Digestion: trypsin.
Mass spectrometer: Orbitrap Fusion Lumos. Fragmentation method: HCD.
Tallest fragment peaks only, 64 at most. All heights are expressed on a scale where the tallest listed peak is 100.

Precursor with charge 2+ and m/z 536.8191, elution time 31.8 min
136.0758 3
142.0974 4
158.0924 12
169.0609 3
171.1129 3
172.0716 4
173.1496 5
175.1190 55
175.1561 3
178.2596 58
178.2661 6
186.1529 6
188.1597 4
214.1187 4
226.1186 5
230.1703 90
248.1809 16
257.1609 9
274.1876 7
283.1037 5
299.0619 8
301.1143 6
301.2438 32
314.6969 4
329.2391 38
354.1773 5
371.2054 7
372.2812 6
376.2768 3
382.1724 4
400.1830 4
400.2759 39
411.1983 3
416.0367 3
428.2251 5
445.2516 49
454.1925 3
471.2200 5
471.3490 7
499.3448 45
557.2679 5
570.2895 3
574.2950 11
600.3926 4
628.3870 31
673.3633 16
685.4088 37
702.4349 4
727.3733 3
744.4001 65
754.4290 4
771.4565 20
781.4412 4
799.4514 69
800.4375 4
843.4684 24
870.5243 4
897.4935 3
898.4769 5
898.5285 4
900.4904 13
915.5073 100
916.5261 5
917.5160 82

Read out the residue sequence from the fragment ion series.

The precursor ion (m/z 536.8191, charge 2+) has a neutral mass of 1071.624 Da.

y series (read from the C-terminus; start 19.018, water plus a proton):
y1 175.1190: +156.1012 = R
y2 274.1876: +99.0686 = V
y4 445.2516: +171.0640 = tentatively G + N, order unknown
y5 574.2950: +129.0434 = E
y6 673.3633: +99.0683 = V
y7 744.4001: +71.0368 = A
Last y -> MH+ (whole peptide): 328.23 = V with the terminal +229.16

The b series is read from the N-terminus and starts from a proton (1.007):
b1 329.2391: +328.2318 = V with the terminal +229.16
b2 400.2759: +71.0368 = A
b3 499.3448: +99.0689 = V
b4 628.3870: +129.0422 = E
b5 685.4088: +57.0218 = G
b6 799.4514: +114.0426 = N
b7 898.5285: +99.0771 = V
From the end of the b ladder to the whole peptide (MH+, less water): 156.09 = R

[TMT6plex]-VAVEGNVR matches; calculated mass 1071.624 Da.

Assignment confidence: 99%
Peak assignments: 230.17 = whole tag, 799.45 = b6, 744.40 = y7, 175.12 = y1, 445.25 = y4, 499.34 = b3, 400.28 = b2, 329.24 = b1, 685.41 = b5, 301.24 = a1, 628.39 = b4, 771.46 = a6, 673.36 = y6, 158.09 = y1-17, 574.30 = y5, 257.16 = y2-17, 274.19 = y2, 371.21 = y3-17, 471.35 = a3, 301.11 = EGN internal, 372.28 = a2, 557.27 = y5-17, 283.10 = EGN-18 internal, 428.23 = y4-17, 400.18 = VEGN internal, 172.07 = GN internal, 870.52 = a7, 214.12 = NV internal, 600.39 = a4, 898.53 = b7, 781.44 = b6-18, 727.37 = y7-17, 171.11 = AV internal